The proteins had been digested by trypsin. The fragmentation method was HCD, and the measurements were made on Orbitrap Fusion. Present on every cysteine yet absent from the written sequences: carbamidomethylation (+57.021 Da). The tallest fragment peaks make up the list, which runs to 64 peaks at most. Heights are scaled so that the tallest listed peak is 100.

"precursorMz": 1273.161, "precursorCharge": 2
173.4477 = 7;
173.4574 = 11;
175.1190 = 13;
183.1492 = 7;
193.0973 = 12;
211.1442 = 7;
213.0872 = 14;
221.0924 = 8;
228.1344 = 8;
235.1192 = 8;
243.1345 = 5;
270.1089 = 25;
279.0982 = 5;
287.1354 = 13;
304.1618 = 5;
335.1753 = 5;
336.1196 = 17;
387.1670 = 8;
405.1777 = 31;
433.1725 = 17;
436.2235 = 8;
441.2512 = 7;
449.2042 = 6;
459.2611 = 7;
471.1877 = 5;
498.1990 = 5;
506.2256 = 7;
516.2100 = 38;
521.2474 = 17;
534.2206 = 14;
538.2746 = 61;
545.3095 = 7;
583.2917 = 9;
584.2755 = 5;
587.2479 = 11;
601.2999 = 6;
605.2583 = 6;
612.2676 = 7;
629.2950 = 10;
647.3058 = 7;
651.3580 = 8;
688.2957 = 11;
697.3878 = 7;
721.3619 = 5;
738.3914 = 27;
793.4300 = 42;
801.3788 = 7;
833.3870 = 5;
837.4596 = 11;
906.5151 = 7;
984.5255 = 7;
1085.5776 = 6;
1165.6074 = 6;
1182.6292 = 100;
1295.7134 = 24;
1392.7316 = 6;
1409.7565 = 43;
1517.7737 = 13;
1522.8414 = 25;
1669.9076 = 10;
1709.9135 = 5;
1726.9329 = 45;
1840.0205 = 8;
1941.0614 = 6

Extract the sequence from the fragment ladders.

The precursor, m/z 1273.161 with charge state 2+, has neutral mass 2544.307 Da.

We read the y series from the C-terminus, starting from water plus a proton (19.018):
y1 175.1190: +156.1012 = R
y2 304.1618: +129.0428 = E
y4 538.2746: +234.1128 = a gap consistent with A + Y, or F + S, or H + P
y5 651.3580: +113.0834 = L/I
y6 738.3914: +87.0334 = S
y7 837.4596: +99.0682 = V
y8 984.5255: +147.0659 = F
y9 1085.5776: +101.0521 = T
y10 1182.6292: +97.0516 = P
y11 1295.7134: +113.0842 = L/I
y12 1409.7565: +114.0431 = N
y13 1522.8414: +113.0849 = L/I
y14 1669.9076: +147.0662 = F
y15 1726.9329: +57.0253 = G
y16 1840.0205: +113.0876 = L/I
y17 1941.0614: +101.0409 = T
Subtracting the last y ion from MH+: 604.25 = a stretch that the mass alone does not identify

Result: [604.25]TLGFLNLPTFVSL[234.1128]ER, incomplete where a mass is shown. I and L are not distinguished.

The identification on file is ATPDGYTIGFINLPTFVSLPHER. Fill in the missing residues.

The gap of 604.25 is ATPDGY, calculated 604.249.
The gap of 234.1128 is PH, calculated 234.112.
The whole peptide comes to 2544.301 Da, against 2544.307 measured.

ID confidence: confident, 99%
What each peak is: y1 at 175.1190, int LP-CO at 183.1492, int GY-CO at 193.0973, int LP at 211.1442, int PD at 213.0872, int GY at 221.0924, int IN at 228.1344, int PH at 235.1192, int PDG at 270.1089, y2-NH3 at 287.1354, y2 at 304.1618, int DGY at 336.1196, int PDGY at 433.1725, int LPTF at 459.2611, y4-NH3 at 521.2474, int PDGYT at 534.2206, y4 at 538.2746, b6-H2O at 587.2479, b6 at 605.2583, int PDGYTI at 647.3058, y5 at 651.3580, b7-H2O at 688.2957, y6-NH3 at 721.3619, y6 at 738.3914, b8-H2O at 801.3788, y7 at 837.4596, y8 at 984.5255, y9 at 1085.5776, y10-NH3 at 1165.6074, y10 at 1182.6292, y11 at 1295.7134, y12-NH3 at 1392.7316, y12 at 1409.7565, y13 at 1522.8414, y14 at 1669.9076, y15-NH3 at 1709.9135, y15 at 1726.9329, y16 at 1840.0205, y17 at 1941.0614